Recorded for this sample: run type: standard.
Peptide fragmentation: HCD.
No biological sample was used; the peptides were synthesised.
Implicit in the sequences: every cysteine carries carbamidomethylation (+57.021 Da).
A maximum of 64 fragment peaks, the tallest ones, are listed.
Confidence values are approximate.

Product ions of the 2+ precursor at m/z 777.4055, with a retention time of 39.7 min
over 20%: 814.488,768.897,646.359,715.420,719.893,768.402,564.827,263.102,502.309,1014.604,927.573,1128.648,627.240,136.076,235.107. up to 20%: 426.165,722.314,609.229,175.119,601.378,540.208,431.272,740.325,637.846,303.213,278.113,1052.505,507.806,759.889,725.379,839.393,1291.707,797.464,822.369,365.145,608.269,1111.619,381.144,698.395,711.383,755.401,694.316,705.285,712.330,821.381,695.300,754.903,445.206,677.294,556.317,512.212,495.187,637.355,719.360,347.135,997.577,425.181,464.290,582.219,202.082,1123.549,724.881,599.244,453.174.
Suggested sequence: DFYNSIVNVAQKR [confident, 99%]
Modified residues: none
Formula: C69H108N20O21
Theoretical neutral mass: 1552.7998 Da
Intensity explained: 94%
Bond coverage: 12 of 12
Precursor neutral mass: 1552.796 Da
Order not shown by the fragments: none
Fragment ions: imm(Y) at 136.076 | y1 at 175.119 | internal NS at 202.082 | a2 at 235.107 | b2 at 263.102 | internal YN at 278.113 | y2 at 303.213 | internal YNS-H2O at 347.135 | internal YNS at 365.145 | internal FYN at 425.181 | b3 at 426.165 | y3 at 431.272 | y8++ at 464.290 | y4 at 502.309 | y9++ at 507.806 | a4 at 512.212 | b4 at 540.208 | y10-NH3++ at 556.317 | y10++ at 564.827 | a5 at 599.244 | y5 at 601.378 | b5-H2O at 609.229 | b5 at 627.240 | y11-H2O++ at 637.355 | y11-NH3++ at 637.846 | y11++ at 646.359 | y6-NH3 at 698.395 | y12-NH3++ at 711.383 | a6 at 712.330 | y6 at 715.420 | y12++ at 719.893 | b6-H2O at 722.314 | b6 at 740.325 | prec-H2O++ at 768.402 | prec-NH3++ at 768.897 | y7-NH3 at 797.464 | y7 at 814.488 | b7-H2O at 821.381 | b7-NH3 at 822.369 | b7 at 839.393 | y8 at 927.573 | y9-NH3 at 997.577 | y9 at 1014.604 | b9 at 1052.505 | y10-NH3 at 1111.619 | b10 at 1123.549 | y10 at 1128.648 | y11 at 1291.707